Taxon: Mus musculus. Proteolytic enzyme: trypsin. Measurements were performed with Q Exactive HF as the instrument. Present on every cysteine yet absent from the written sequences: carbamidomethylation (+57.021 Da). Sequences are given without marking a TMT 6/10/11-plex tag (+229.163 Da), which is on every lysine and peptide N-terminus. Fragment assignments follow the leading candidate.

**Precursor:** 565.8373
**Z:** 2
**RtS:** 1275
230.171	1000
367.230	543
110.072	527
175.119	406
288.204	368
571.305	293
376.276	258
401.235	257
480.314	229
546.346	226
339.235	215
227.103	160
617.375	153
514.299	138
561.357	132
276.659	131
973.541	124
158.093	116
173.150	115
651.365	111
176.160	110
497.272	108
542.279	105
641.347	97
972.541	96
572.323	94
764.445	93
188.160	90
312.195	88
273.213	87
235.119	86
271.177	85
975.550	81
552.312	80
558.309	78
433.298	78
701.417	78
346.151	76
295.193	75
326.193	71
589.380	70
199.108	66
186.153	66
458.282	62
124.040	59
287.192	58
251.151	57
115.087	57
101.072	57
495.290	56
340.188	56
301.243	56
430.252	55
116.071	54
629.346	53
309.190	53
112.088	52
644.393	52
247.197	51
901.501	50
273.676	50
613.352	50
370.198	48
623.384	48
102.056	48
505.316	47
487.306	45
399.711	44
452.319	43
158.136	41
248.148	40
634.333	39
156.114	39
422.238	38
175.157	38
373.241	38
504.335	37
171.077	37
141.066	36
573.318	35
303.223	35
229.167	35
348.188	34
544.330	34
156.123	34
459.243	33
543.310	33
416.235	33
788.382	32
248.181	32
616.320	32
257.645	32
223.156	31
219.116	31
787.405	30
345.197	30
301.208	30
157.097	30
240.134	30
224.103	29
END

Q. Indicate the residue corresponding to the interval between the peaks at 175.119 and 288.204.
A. The match is leucine or isoleucine (L/I): gap 113.085, residue mass 113.084.

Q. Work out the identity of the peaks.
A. y1 = 175.119, y2 = 288.204, y4 = 514.299, y5 = 651.365, y6 = 764.445, b1 = 367.230, b2 = 480.314, b3 = 617.375, b5^2 = 422.238, y1-NH3 = 158.093, y2-NH3 = 271.177, y4-NH3 = 497.272, y5-NH3 = 634.333, a1 = 339.235, a2 = 452.319, a3 = 589.380, PEL internal = 340.188, imm. E = 102.056, imm. H = 110.072, imm. R-NH3 = 112.088, intact tag = 230.171

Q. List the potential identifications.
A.
1. HIHPELR - highly likely, 95%

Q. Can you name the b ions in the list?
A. b1, b2, b3 and b5.